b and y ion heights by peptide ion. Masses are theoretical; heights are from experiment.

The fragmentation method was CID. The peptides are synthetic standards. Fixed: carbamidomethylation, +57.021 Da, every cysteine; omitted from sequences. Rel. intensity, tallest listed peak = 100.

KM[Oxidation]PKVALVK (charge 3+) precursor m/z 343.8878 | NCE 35
- 147.113 | 25 y1
- 246.181 | 17 y2
- 251.146 | 8 b4²⁺
- 265.189 | 92 y5²⁺
- 300.681 | 17 b5²⁺
- 359.265 | 42 y3
- 377.763 | 42 y7²⁺
- 392.741 | 8 b7²⁺
- 430.302 | 100 y4
- 442.275 | 58 b8²⁺
- 451.281 | 42 y8²⁺
- 501.285 | 25 b4
- 529.371 | 17 y5

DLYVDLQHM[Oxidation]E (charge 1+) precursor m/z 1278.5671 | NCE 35
- 392.182 | 2 b3
- 432.155 | 16 y3
- 491.250 | 3 b4
- 560.213 | 5 y4
- 606.277 | 3 b5
- 673.297 | 14 y5
- 719.361 | 10 b6
- 788.324 | 13 y6
- 847.420 | 8 b7
- 887.393 | 18 y7
- 984.479 | 63 b8
- 1050.456 | 13 y8
- 1131.514 | 100 b9
- 1163.540 | 61 y9

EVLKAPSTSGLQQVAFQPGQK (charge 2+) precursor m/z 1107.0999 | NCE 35
- 332.193 | 1 y3
- 342.202 | 2 b3
- 429.246 | 50 y4
- 470.297 | 7 b4
- 541.334 | 25 b5
- 542.306 | 7 b11²⁺
- 557.304 | 7 y5
- 704.373 | 11 y6
- 725.419 | 2 b7
- 775.410 | 29 y7
- 826.467 | 3 b8
- 828.951 | 2 b16²⁺
- 836.936 | 7 y16²⁺
- 872.455 | 13 y17²⁺
- 874.478 | 11 y8
- 913.499 | 3 b9
- 936.502 | 26 y18²⁺
- 941.507 | 1 b18²⁺
- 970.018 | 4 b19²⁺
- 970.520 | 4 b10
- 993.044 | 20 y19²⁺
- 1002.537 | 8 y9
- 1034.047 | 4 b20²⁺
- 1042.579 | 8 y20²⁺
- 1083.604 | 7 b11
- 1130.595 | 6 y10
- 1211.663 | 5 b12
- 1243.679 | 4 y11
- 1300.701 | 13 y12
- 1339.722 | 4 b13
- 1387.733 | 13 y13
- 1438.790 | 13 b14
- 1488.781 | 6 y14
- 1509.827 | 8 b15
- 1575.812 | 4 y15
- 1656.896 | 17 b16
- 1672.865 | 100 y16
- 1743.902 | 28 y17
- 1784.954 | 30 b17

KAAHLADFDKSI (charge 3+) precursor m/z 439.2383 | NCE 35
- 132.102 | 12 y1
- 174.118 | 3 y3²⁺
- 200.139 | 3 b2
- 204.621 | 6 b4²⁺
- 219.134 | 26 y2
- 261.163 | 29 b5²⁺
- 271.176 | 3 b3
- 296.682 | 57 b6²⁺
- 305.166 | 6 y5²⁺
- 347.229 | 10 y3
- 354.195 | 29 b7²⁺
- 362.679 | 5 y6²⁺
- 398.198 | 8 y7²⁺
- 408.235 | 73 b4
- 427.730 | 69 b8²⁺
- 454.740 | 22 y8²⁺
- 462.256 | 14 y4
- 485.243 | 10 b9²⁺
- 521.319 | 16 b5
- 523.269 | 12 y9²⁺
- 549.291 | 75 b10²⁺
- 558.788 | 22 y10²⁺
- 592.357 | 100 b6
- 594.306 | 62 y11²⁺
- 609.324 | 36 y5
- 707.383 | 9 b7
- 724.351 | 79 y6
- 795.388 | 38 y7
- 854.452 | 3 b8
- 908.472 | 4 y8
- 969.479 | 14 b9

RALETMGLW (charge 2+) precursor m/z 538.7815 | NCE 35
- 205.097 | 38 y1
- 318.181 | 5 y2
- 341.230 | 2 b3
- 375.203 | 6 y3
- 380.195 | 4 b7²⁺
- 436.737 | 15 b8²⁺
- 470.272 | 7 b4
- 506.243 | 5 y4
- 571.320 | 5 b5
- 607.291 | 5 y5
- 702.360 | 12 b6
- 736.333 | 2 y6
- 759.382 | 9 b7
- 849.417 | 1 y7
- 872.466 | 100 b8

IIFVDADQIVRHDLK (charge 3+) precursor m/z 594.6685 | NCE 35
- 227.175 | 5 b2
- 260.197 | 1 y2
- 374.244 | 1 b3
- 588.339 | 2 b5
- 655.347 | 6 y11²⁺
- 704.881 | 9 y12²⁺
- 761.904 | 6 b13²⁺
- 778.415 | 100 y13²⁺
- 834.957 | 4 y14²⁺

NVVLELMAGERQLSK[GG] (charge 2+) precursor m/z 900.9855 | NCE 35
- 261.156 | 8 y1
- 313.187 | 14 b3
- 348.188 | 39 y2
- 426.271 | 7 b4
- 461.272 | 9 y3
- 466.251 | 1 y7²⁺
- 501.770 | 2 y8²⁺
- 555.314 | 12 b5
- 567.290 | 2 y9²⁺
- 589.330 | 4 y4
- 606.824 | 3 b11²⁺
- 623.832 | 5 y10²⁺
- 668.398 | 19 b6
- 670.853 | 4 b12²⁺
- 688.354 | 5 y11²⁺
- 727.395 | 6 b13²⁺
- 744.896 | 15 y12²⁺
- 745.432 | 42 y5
- 770.911 | 12 b14²⁺
- 794.430 | 18 y13²⁺
- 799.438 | 15 b7
- 843.964 | 100 y14²⁺
- 870.475 | 33 b8
- 874.474 | 30 y6
- 927.497 | 7 b9
- 931.496 | 87 y7
- 1002.533 | 61 y8
- 1056.539 | 7 b10
- 1133.573 | 43 y9
- 1212.641 | 27 b11
- 1246.657 | 17 y10
- 1340.699 | 22 b12
- 1375.700 | 17 y11
- 1453.783 | 77 b13
- 1488.784 | 12 y12
- 1540.815 | 41 b14
- 1587.852 | 3 y13

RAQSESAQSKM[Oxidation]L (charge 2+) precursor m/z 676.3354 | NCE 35
- 279.137 | 19 y2
- 407.232 | 4 y3
- 494.264 | 22 y4
- 537.270 | 7 b10²⁺
- 572.279 | 15 b5
- 598.285 | 4 y11²⁺
- 610.788 | 33 b11²⁺
- 622.323 | 7 y5
- 659.311 | 15 b6
- 730.348 | 19 b7
- 780.392 | 4 y7
- 858.406 | 63 b8
- 945.438 | 41 b9
- 1073.533 | 100 b10

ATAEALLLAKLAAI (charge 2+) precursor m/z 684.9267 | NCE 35
- 203.139 | 4 y2
- 274.176 | 1 y3
- 387.260 | 3 y4
- 491.800 | 4 b10²⁺
- 515.355 | 16 y5
- 548.342 | 10 b11²⁺
- 557.293 | 4 b6
- 563.366 | 10 y11²⁺
- 583.861 | 57 b12²⁺
- 586.392 | 15 y6
- 619.379 | 100 b13²⁺
- 649.408 | 3 y13²⁺
- 670.377 | 6 b7
- 699.476 | 7 y7
- 783.461 | 11 b8
- 812.560 | 5 y8
- 854.498 | 14 b9
- 925.644 | 4 y9
- 982.593 | 7 b10
- 996.682 | 2 y10
- 1095.677 | 7 b11
- 1125.724 | 1 y11
- 1166.714 | 36 b12
- 1237.751 | 7 b13